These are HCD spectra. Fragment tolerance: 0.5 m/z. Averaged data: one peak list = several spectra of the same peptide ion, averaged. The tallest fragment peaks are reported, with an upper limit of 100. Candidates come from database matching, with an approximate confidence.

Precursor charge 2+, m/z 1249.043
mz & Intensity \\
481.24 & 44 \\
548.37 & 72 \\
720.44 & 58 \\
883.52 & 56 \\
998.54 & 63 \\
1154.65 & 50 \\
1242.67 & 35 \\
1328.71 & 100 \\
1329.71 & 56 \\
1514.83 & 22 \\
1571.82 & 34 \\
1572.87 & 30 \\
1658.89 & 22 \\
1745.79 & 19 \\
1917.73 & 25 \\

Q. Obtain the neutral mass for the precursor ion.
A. Result 2496.071 Da; calc: (m/z − 1.00728) × 2.

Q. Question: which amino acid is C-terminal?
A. Lysine, symbol K.

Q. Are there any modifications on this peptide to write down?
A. None.

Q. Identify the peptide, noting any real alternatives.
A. TDYTVGDSSGWSSGVDYATWASGK (0.99)

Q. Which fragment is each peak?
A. 1328.71: y13, 548.37: y5, 998.54: y9, 720.44: y7, 883.52: y8, 1329.71: y13 isotope, 1154.65: y11, 481.24: b4, 1571.82: y15, 1572.87: y15 isotope, 1917.73: y19, 1658.89: y16, 1514.83: y14, 1745.79: y17